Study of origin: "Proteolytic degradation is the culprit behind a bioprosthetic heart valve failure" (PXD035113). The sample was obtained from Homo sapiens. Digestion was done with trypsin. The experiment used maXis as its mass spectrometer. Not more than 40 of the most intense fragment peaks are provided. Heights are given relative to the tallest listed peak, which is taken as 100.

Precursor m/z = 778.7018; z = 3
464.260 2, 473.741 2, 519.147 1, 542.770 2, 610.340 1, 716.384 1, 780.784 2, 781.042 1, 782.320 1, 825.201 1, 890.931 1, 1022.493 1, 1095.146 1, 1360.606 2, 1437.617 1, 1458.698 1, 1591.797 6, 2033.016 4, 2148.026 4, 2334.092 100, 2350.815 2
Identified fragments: {"473.741": "y8++", "2033.016": "y18", "2148.026": "y19", "519.147": "b5", "2334.092": "precursor"}
Suggested sequence: ADDGC(cam)PKPPEIAHGYVEHSVR
Reliability: 60%